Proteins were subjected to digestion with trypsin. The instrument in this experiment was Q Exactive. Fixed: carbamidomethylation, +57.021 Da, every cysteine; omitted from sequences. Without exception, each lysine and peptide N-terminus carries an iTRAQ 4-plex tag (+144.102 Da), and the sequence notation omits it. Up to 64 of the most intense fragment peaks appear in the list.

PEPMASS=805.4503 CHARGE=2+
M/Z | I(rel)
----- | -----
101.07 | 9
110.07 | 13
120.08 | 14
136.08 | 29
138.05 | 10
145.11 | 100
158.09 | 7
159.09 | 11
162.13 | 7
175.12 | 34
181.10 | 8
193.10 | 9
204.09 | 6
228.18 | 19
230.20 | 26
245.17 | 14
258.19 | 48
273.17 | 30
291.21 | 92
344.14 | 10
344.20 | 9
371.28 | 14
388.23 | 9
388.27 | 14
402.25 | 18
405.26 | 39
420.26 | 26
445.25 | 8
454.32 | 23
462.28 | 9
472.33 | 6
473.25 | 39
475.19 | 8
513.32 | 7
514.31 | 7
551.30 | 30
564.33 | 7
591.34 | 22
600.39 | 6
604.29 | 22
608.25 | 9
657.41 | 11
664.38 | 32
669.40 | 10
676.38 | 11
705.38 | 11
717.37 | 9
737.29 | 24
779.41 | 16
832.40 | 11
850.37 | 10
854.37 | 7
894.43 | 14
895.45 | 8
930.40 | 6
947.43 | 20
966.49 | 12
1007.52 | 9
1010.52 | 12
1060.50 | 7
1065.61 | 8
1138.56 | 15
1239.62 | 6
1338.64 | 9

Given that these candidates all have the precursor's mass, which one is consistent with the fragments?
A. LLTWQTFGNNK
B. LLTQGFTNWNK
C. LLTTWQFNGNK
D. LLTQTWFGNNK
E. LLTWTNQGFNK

B (LLTQGFTNWNK). Matched b and y ion counts: 7 for A, 11 for B, 8 for C, 9 for D and 7 for E.

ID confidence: near certain, 99%
Annotated peaks:
- y1, 291.21
- y2, 405.26
- y3, 591.34
- y4, 705.38
- y7, 1010.52
- y9, 1239.62
- b1, 258.19
- b2, 371.28
- b3, 472.33
- b4, 600.39
- b5, 657.41
- y2-NH3, 388.23
- b3-H2O, 454.32
- a1, 230.20
- imm Q, 101.07
- imm F, 120.08
- imm W, 159.09
- tag ion, 145.11